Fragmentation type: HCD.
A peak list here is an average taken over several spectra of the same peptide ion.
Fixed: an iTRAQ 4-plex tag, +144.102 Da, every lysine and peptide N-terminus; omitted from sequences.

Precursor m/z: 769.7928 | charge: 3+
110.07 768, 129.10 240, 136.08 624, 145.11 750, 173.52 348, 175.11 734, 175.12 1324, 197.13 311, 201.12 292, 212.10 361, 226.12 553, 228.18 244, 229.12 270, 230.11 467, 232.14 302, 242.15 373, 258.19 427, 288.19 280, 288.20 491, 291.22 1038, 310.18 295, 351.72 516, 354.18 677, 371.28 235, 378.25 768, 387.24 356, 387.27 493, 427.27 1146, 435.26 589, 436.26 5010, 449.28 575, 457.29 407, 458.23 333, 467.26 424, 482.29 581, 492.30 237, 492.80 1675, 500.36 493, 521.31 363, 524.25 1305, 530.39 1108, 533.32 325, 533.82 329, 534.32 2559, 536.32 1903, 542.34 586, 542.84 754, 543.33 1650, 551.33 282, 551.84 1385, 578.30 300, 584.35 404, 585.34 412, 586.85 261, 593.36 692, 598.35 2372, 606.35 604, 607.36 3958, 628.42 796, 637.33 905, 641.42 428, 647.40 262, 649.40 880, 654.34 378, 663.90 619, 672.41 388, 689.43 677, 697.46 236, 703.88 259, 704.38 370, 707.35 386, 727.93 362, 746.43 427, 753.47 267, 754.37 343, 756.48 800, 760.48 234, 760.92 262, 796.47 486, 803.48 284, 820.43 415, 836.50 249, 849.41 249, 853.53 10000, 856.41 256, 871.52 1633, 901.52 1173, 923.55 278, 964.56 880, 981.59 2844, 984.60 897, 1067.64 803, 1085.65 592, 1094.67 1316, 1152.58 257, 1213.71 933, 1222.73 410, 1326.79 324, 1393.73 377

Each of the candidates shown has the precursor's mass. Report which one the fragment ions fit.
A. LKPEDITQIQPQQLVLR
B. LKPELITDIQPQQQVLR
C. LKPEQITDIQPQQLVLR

A = LKPEDITQIQPQQLVLR. Matching b and y ions: 23 for A, 7 for B and 17 for C.

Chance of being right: 99%
Interpreted peaks: 145.11 -> intact tag; 175.12 -> y(1); 201.12 -> internal DI-28; 212.10 -> internal TQ-18; 226.12 -> internal QP; 229.12 -> internal DI; 230.11 -> internal TQ; 242.15 -> internal QI; 258.19 -> b(1); 288.20 -> y(2); 354.18 -> internal QPQ; 387.27 -> y(3); 427.27 -> y(7)^2; 436.26 -> b(5)^2; 458.23 -> internal DITQ; 467.26 -> internal QIQP; 492.80 -> b(6)^2; 500.36 -> y(4); 530.39 -> b(2); 534.32 -> b(7)-18^2; 543.33 -> b(7)^2; 598.35 -> b(8)-18^2; 607.36 -> b(8)^2; 628.42 -> y(5); 663.90 -> b(9)^2; 727.93 -> b(10)^2; 836.50 -> y(7)-17; 853.53 -> y(7); 871.52 -> b(5); 964.56 -> y(8)-17; 981.59 -> y(8); 984.60 -> b(6); 1067.64 -> b(7)-18; 1085.65 -> b(7); 1094.67 -> y(9); 1213.71 -> b(8); 1222.73 -> y(10); 1326.79 -> b(9)